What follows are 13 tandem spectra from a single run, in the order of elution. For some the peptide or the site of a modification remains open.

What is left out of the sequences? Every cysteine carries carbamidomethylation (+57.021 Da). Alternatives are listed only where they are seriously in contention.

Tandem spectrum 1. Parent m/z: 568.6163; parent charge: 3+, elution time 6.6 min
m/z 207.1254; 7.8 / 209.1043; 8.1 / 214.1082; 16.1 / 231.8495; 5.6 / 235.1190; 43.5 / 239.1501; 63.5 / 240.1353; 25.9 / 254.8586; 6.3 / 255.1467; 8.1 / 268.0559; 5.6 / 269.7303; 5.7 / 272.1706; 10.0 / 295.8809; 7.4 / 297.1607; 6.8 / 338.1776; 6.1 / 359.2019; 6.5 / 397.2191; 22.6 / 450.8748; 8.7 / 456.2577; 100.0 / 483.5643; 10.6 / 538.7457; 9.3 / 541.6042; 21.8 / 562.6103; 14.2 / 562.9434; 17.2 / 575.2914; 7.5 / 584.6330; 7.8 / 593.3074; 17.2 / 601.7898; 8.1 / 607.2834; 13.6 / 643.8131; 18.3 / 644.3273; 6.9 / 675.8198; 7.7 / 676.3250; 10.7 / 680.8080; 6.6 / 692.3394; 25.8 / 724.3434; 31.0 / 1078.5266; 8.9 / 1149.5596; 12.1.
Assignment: QKPHASM[+15.9949]DK[+72.0211]HPSPR (0.90)
Bond coverage: 8 of 13 | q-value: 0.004 | Protein: Death-associated protein 1 (DAP, P51397) | Precursor neutral mass: 1702.827 Da
What each peak is:
ion	m/z
y(4)	456.2577
b(2)-18	239.1501
PH internal	235.1190
y(12)^2	724.3434
b(2)-17	240.1353
y(12)-64^2	692.3394
y(6)^2	397.2191
y(11)-64^2	643.8131
parent-17^3	562.9434
y(5)	593.3074
parent-18^3	562.6103
y(10)^2	607.2834
y(10)-64	1149.5596
y(11)^2 M+1	676.3250
y(2)	272.1706
y(9)-64	1078.5266
y(11)^3	450.8748
HA internal	209.1043
y(2)-17	255.1467
PH-28 internal	207.1254
y(11)^2	675.8198
y(5)^2	297.1607
y(3)	359.2019

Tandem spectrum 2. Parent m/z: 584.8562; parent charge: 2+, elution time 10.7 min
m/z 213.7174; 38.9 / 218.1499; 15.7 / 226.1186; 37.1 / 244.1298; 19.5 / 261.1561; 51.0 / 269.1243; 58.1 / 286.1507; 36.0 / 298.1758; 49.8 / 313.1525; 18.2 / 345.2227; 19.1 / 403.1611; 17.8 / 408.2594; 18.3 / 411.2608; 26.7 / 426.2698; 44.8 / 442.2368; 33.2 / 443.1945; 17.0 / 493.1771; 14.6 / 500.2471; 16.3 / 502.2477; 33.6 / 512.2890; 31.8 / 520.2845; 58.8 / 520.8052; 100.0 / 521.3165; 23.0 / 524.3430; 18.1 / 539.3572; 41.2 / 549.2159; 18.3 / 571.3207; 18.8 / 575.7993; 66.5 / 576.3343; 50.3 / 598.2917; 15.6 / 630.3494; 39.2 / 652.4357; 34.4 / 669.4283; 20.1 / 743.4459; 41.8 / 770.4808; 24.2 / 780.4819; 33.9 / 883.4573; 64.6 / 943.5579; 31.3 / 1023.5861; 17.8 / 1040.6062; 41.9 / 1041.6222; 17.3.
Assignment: KPK[+72.0211]IIQQNK (0.90)
Bond coverage: 6 of 8 | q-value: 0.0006 | Protein: RNA exonuclease 4 (REXO4, Q9GZR2) | Precursor neutral mass: 1167.698 Da
What each peak is:
ion	m/z
y(8)^2	520.8052
y(2)	261.1561
parent-17^2	576.3343
PK[+72.0211] internal	298.1758
b(3)	426.2698
y(8)	1040.6062
y(6)	743.4459
b(4)	539.3572
y(5)	630.3494
b(5)	652.4357
y(8)-17^2	512.2890
y(7)	943.5579
PK[+72.0211]I internal	411.2608
y(2)-17	244.1298
b(3)-18	408.2594
PK[+72.0211]II internal	524.3430
y(8)-17	1023.5861
y(4)-17	500.2471

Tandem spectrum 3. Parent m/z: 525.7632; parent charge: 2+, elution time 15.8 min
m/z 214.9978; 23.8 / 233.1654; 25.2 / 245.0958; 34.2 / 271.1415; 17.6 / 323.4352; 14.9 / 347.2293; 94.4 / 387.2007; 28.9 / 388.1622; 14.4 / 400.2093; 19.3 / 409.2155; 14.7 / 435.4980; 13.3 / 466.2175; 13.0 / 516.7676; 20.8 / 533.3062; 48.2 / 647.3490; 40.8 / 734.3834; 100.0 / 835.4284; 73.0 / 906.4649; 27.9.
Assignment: GSATSNWK[+72.0211]K (0.45) or GSATSNWKK[+72.0211] (0.25)
Precursor neutral mass: 1049.512 Da
What each peak is under the best match:
ion	m/z
y(5)	734.3834
y(2)	347.2293
y(6)	835.4284
y(3)	533.3062
y(4)	647.3490
WK[+72.0211] internal	387.2007
y(7)	906.4649
y(6)-18^2	409.2155
SNW internal	388.1622

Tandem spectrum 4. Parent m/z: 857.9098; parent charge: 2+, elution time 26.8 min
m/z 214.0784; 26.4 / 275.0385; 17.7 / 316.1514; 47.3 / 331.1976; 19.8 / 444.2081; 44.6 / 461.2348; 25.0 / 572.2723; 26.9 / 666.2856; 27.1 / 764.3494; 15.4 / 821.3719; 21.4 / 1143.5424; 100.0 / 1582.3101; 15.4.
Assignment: K[+72.0211]DQQPGPAGGGGDFPSK (0.40)
Precursor neutral mass: 1713.805 Da
What each peak is:
ion	m/z
y(13)	1143.5424
b(2)	316.1514
b(3)	444.2081
b(4)	572.2723
y(4)-17	461.2348
y(9)	821.3719
y(3)	331.1976
y(8)	764.3494

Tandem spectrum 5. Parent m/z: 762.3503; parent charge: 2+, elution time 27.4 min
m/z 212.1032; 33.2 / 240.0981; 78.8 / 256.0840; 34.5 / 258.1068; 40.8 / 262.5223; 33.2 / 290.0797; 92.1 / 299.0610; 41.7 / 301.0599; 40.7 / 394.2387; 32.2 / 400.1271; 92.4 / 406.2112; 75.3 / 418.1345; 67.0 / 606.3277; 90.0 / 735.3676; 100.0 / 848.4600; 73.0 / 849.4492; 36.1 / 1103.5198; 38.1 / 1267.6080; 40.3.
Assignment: EQCEQLEK[+72.0211]CVK picked at isotope +1 (0.90)
Bond coverage: 6 of 10 | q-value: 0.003 | Precursor neutral mass: 1522.686 Da (M+1 peak)
What each peak is:
ion	m/z
y(5)	735.3676
b(3)-18	400.1271
CE internal	290.0797
y(4)	606.3277
b(2)-18	240.0981
y(3)	406.2112
y(6)	848.4600
b(3)	418.1345
b(2)	258.1068

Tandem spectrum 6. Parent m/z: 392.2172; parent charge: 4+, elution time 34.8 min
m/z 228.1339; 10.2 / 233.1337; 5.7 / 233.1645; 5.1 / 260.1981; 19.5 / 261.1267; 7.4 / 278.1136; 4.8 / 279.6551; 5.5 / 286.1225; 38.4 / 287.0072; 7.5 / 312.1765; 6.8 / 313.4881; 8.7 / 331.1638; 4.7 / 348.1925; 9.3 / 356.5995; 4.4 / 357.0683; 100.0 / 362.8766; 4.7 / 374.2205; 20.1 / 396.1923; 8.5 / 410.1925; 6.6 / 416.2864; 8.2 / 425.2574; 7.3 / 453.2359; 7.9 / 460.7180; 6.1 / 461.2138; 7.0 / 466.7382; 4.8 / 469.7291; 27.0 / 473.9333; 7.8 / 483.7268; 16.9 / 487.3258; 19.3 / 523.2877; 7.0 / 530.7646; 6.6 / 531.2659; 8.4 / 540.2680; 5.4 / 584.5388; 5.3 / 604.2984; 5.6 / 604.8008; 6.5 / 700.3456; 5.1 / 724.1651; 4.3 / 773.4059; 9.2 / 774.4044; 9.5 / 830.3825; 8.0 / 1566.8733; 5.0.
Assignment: FK[+72.0211]THNEHLAGVLK (0.85)
Bond coverage: 7 of 12 | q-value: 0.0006 | Protein: Transcription initiation factor IIE subunit beta (GTF2E2, P29084) | Precursor neutral mass: 1564.840 Da
What each peak is:
ion	m/z
y(2)	260.1981
y(5)	487.3258
b(7)^2	483.7268
AGV internal	228.1339
b(2)	348.1925
b(8)-18^2	531.2659
y(4)	416.2864
b(10)^2 M+1	604.8008
b(10)^2	604.2984
b(8)^2	540.2680
b(5)	700.3456
b(2)-17	331.1638

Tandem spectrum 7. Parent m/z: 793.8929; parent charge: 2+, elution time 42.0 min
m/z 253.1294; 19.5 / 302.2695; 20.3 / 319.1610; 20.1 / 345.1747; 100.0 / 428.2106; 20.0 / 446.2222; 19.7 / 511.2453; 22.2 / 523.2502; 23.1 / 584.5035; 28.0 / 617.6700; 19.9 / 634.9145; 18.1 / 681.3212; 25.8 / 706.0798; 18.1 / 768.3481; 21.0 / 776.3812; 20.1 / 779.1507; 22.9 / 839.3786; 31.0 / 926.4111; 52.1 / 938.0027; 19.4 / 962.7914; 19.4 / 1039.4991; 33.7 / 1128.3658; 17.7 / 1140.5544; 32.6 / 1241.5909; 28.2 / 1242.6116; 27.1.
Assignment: SGK[+72.0211]TTLSASGTGFGDK picked at isotope +1 (0.90)
Bond coverage: 9 of 15 | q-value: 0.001 | Protein: Nuclear pore complex protein Nup153 (NUP153, P49790) | Precursor neutral mass: 1585.771 Da (M+1 peak)
What each peak is:
ion	m/z
b(3)	345.1747
y(10)	926.4111
y(11)	1039.4991
y(12)	1140.5544
y(9)	839.3786
y(13)	1241.5909
y(7)	681.3212
y(5)	523.2502
y(11)-18^2	511.2453
y(8)	768.3481
y(3)	319.1610
b(4)-18	428.2106
b(4)	446.2222

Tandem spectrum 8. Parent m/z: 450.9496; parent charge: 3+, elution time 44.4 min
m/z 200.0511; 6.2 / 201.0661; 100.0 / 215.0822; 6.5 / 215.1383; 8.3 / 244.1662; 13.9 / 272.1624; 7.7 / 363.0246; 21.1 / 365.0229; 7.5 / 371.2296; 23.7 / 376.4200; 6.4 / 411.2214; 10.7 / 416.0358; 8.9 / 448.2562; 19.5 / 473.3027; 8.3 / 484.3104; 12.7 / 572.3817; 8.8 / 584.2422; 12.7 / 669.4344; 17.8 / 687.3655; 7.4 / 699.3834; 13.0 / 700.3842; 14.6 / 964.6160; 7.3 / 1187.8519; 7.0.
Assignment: K[+72.0211]AVLPTPVTKPK (0.85)
Bond coverage: 7 of 11 | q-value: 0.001 | Protein: Lysine-specific demethylase PHF2 (PHF2, O75151) | Precursor neutral mass: 1349.827 Da
What each peak is:
ion	m/z
b(3)	371.2296
y(6)	669.4344
y(2)	244.1662
b(4)	484.3104
y(5)	572.3817
y(4)	473.3027
b(2)	272.1624

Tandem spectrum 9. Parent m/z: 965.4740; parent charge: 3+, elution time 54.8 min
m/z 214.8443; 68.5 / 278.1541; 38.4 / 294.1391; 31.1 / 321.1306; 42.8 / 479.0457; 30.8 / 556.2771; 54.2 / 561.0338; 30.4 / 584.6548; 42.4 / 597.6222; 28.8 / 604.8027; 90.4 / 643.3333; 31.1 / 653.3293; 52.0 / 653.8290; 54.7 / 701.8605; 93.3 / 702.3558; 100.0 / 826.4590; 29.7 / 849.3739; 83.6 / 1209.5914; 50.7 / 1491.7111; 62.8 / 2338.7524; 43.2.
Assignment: GADKAK[+72.0211]PPPGGGEQEPPPPPAPQDVEMK picked at isotope +1 (0.20) or GADK[+72.0211]AKPPPGGGEQEPPPPPAPQDVEMK picked at isotope +1 (0.15)
Precursor neutral mass: 2893.400 Da (M+1 peak)
What each peak is under the best match:
ion	m/z
y(13)^2 M+1	702.3558
y(13)^2	701.8605
y(11)^2	604.8027
b(15)	1491.7111
y(12)^2 M+1	653.8290
y(10)^2	556.2771
y(12)^2	653.3293
y(2)	278.1541

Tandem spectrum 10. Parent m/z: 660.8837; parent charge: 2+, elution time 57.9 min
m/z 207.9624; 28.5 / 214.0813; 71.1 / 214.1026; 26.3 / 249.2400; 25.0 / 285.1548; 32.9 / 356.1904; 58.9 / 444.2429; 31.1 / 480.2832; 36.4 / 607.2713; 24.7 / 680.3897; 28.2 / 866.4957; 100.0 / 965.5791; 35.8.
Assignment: VANAVSVK[+72.0211]GIYK (0.40)
Precursor neutral mass: 1319.753 Da
What each peak is:
ion	m/z
y(7)	866.4957
b(4)	356.1904
y(4)	480.2832
y(8)	965.5791
b(3)	285.1548
SVK[+72.0211]G internal	444.2429
y(5)	680.3897

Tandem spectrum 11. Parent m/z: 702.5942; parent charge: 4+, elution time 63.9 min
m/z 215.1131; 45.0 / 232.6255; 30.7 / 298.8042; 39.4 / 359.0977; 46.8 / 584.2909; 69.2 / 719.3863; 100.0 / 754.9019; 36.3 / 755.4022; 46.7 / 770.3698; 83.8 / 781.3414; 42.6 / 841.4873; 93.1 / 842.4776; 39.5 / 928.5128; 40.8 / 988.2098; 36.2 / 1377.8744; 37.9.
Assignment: KPGDGEVSPSTEDAPFQHSPLGK[+72.0211]AAGR (0.30)
Precursor neutral mass: 2806.348 Da
What each peak is:
ion	m/z
y(13)^2	719.3863
y(8)	841.4873
b(8)	770.3698
y(14)^2 M+1	755.4022
y(2)-17	215.1131
y(9)	928.5128
y(14)^2	754.9019

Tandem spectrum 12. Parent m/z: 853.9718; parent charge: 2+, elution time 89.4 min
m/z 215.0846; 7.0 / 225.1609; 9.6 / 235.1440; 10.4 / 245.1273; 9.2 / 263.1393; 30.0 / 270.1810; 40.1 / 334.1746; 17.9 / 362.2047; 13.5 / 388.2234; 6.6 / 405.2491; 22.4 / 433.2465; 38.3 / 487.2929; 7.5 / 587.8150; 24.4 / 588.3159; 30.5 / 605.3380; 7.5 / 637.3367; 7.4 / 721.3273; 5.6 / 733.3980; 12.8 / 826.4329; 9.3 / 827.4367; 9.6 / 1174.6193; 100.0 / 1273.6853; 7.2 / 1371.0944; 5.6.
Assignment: VAVYVPGSK[+72.0211]GAPSFVR picked at isotope +1 (0.40)
Precursor neutral mass: 1705.929 Da (M+1 peak)
What each peak is:
ion	m/z
y(11)	1174.6193
b(3)	270.1810
b(4)	433.2465
y(5)-17	588.3159
VY internal	263.1393
y(11)^2	587.8150
a(4)	405.2491
AVY internal	334.1746
VYV internal	362.2047
y(7)	733.3980
VY-28 internal	235.1440
y(5)	605.3380
y(12)	1273.6853

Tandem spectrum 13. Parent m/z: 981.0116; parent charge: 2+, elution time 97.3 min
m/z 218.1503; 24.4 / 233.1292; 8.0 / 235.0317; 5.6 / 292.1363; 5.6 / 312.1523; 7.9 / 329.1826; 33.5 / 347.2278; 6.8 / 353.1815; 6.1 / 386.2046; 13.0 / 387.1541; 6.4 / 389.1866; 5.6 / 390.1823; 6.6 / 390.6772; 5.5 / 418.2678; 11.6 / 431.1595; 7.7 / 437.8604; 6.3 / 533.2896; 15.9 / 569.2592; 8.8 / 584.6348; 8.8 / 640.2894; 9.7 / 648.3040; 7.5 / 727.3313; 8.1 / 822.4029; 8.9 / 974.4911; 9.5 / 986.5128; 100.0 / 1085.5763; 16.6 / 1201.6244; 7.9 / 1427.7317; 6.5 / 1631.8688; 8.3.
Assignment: K[+72.0211]QGFDLNVPGGEIDASLK picked at isotope +1 (0.40)
Precursor neutral mass: 1960.009 Da (M+1 peak)
What each peak is:
ion	m/z
y(10)	986.5128
b(2)	329.1826
y(11)	1085.5763
y(5)	533.2896
b(3)	386.2046
y(4)	418.2678
b(8)	974.4911
PGGEID internal	569.2592
b(2)-17	312.1523
b(5)	648.3040
y(3)	347.2278
b(13)	1427.7317

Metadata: Organism: Homo sapiens. Sample conditions: strain: HepG2; material: cells; health: hepatoblastoma; genotype: SIRT1 knockout; extract: lysine lactylation peptide enrichment (pan anti-Kla). Enzyme used for proteolysis: trypsin. Fragmentation by HCD; spectra measured on Q Exactive HF.